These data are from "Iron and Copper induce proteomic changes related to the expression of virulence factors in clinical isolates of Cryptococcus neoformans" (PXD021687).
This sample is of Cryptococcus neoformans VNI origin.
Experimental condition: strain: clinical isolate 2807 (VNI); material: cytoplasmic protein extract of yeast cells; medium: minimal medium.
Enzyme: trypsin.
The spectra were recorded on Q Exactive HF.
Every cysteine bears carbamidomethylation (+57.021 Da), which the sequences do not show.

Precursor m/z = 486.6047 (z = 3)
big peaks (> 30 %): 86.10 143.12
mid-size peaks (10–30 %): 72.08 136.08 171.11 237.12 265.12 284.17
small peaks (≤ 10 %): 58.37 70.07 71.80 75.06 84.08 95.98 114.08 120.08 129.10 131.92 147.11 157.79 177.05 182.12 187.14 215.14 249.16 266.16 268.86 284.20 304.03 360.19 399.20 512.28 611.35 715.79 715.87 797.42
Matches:
* GIITYIDAVLN[Deamidated]HK (confidence 0.99)
Elemental formula: C67H108N16O20; Theoretical neutral mass: 1456.7926 Da; Share of listed intensity explained: 80%; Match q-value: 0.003; Source protein: Alpha-amylase (CNAG_03146, J9VPG5); Protein positions: 162-174; Neutral mass: 1456.792 Da; Stretches of unproven order: G1-I2, T4-I6, D7-A8
Assignments: 86.10 (L/I immonium); 143.12 (a2); 171.11 (b2); 284.17 (y2); 237.12 (TY-CO internal); 72.08 (V immonium); 265.12 (TY internal); 136.08 (Y immonium); 215.14 (IT internal); 187.14 (IT-CO internal); 512.28 (y4); 399.20 (y3); 797.42 (y7); 284.20 (b3); 147.11 (y1); 611.35 (y5); 84.08 (K-NH3 immonium); 266.16 (y2-H2O); 129.10 (y1-H2O)